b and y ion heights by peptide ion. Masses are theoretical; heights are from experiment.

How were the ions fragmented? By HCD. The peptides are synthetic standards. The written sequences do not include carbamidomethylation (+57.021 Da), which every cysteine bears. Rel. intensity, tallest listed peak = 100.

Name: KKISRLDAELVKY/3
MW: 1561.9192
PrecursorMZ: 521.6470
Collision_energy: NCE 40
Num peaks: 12
129.102 100 b(2)(2+)
182.081 12 y(1)
257.197 2 b(2)
310.176 14 y(2)
421.266 2 b(7)(2+)
456.785 2 b(8)(2+)
521.306 12 b(9)(2+)
577.848 8 b(10)(2+)
627.382 1 b(11)(2+)
841.525 1 b(7)
1041.605 7 b(9)
1154.689 2 b(10)

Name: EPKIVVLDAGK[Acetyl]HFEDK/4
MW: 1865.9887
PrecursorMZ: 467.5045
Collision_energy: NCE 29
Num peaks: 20
147.113 18 y(1)
262.140 25 y(2)
338.158 1 y(5)(2+)
391.182 6 y(3)
401.200 1 y(10)(3+)
423.211 5 y(6)(2+)
451.722 26 y(7)(2+)
468.282 14 b(4)
487.241 65 y(8)(2+)
538.251 16 y(4)
544.754 100 y(9)(2+)
567.350 10 b(5)
601.296 53 y(10)(2+)
650.830 6 y(11)(2+)
666.419 5 b(6)
675.310 23 y(5)
845.415 5 y(6)
902.437 18 y(7)
973.474 8 y(8)
1088.501 8 y(9)

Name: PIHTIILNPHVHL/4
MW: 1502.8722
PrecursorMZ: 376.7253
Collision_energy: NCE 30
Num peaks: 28
132.102 42 y(1)
174.605 28 b(3)(2+)
225.129 18 b(4)(2+)
253.148 15 y(4)(2+)
269.161 98 y(2)
281.671 8 b(5)(2+)
301.674 68 y(5)(2+)
314.855 2 y(8)(3+)
338.213 8 b(6)(2+)
348.203 65 b(3)
358.696 20 y(6)(2+)
368.229 46 y(3)
394.755 2 b(7)(2+)
415.238 12 y(7)(2+)
431.919 6 y(11)(3+)
449.251 44 b(4)
451.777 6 b(8)(2+)
458.266 5 b(12)(3+)
471.780 13 y(8)(2+)
505.288 44 y(4)
562.335 36 b(5)
602.341 100 y(5)
675.419 26 b(6)
716.384 34 y(6)
788.503 7 b(7)
829.468 25 y(7)
902.546 6 b(8)
942.552 4 y(8)

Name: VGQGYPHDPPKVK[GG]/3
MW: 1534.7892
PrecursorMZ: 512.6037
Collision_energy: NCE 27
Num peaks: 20
157.097 12 b(2)
261.156 7 y(1)
285.156 4 b(3)
341.716 7 y(5)(2+)
360.224 3 y(2)
427.693 2 b(8)(2+)
488.319 1 y(3)
516.285 22 y(8)(2+)
585.372 3 y(4)
597.817 3 y(9)(2+)
626.328 26 y(10)(2+)
682.425 44 y(5)
690.357 13 y(11)(2+)
718.868 100 y(12)(2+)
739.352 3 b(7)
797.452 4 y(6)
854.379 2 b(8)
934.510 2 y(7)
1031.563 7 y(8)
1176.580 1 b(11)

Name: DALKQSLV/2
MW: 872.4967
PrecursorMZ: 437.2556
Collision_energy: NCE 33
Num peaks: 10
118.086 100 y(1)
187.071 44 b(2)
231.170 8 y(2)
300.155 15 b(3)
428.250 13 b(4)
556.309 48 b(5)
574.356 20 y(5)
643.341 79 b(6)
687.440 15 y(6)
756.425 22 b(7)

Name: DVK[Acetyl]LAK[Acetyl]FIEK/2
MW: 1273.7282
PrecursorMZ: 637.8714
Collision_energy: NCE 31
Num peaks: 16
147.113 8 y(1)
215.103 15 b(2)
276.155 11 y(2)
385.208 69 b(3)
389.239 12 y(3)
498.292 6 b(4)
530.824 38 y(8)(2+)
536.308 22 y(4)
569.329 3 b(5)
580.358 1 y(9)(2+)
706.413 28 y(5)
739.435 2 b(6)
777.451 100 y(6)
886.503 2 b(7)
890.535 91 y(7)
1060.640 40 y(8)

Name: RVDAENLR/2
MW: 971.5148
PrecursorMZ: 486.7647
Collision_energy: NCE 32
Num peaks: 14
175.119 99 y(1)
256.177 9 b(2)
286.145 4 b(5)(2+)
288.203 7 y(2)
371.204 77 b(3)
402.246 33 y(3)
442.241 20 b(4)
531.289 8 y(4)
571.283 57 b(5)
602.326 100 y(5)
685.326 85 b(6)
717.353 55 y(6)
798.410 28 b(7)
816.421 56 y(7)

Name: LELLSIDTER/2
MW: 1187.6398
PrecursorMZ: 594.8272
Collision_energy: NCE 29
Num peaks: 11
175.119 7 y(1)
243.134 93 b(2)
356.218 39 b(3)
405.209 11 y(3)
469.302 3 b(4)
520.236 17 y(4)
633.320 21 y(5)
720.352 100 y(6)
833.436 58 y(7)
946.520 65 y(8)
1075.563 8 y(9)

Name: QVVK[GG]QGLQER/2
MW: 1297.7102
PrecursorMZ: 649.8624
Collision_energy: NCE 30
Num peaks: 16
175.119 14 y(1)
228.134 25 b(2)
304.162 13 y(2)
327.203 9 b(3)
432.220 22 y(3)
486.765 38 y(7)(2+)
536.299 37 y(8)(2+)
545.304 8 y(4)
569.341 5 b(4)
585.833 4 y(9)(2+)
602.326 85 y(5)
697.399 1 b(5)
730.384 100 y(6)
972.522 58 y(7)
1071.591 62 y(8)
1170.659 2 y(9)

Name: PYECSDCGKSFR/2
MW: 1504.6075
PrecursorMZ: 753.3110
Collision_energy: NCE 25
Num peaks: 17
175.119 16 y(1)
261.123 52 b(2)
322.187 13 y(2)
390.166 53 b(3)
409.219 39 y(3)
550.197 12 b(4)
558.732 26 y(9)(2+)
594.336 13 y(5)
623.253 94 y(10)(2+)
704.785 86 y(11)(2+)
752.256 74 b(6)
754.366 92 y(6)
869.393 16 y(7)
956.425 49 y(8)
1116.456 87 y(9)
1245.499 100 y(10)
1408.562 25 y(11)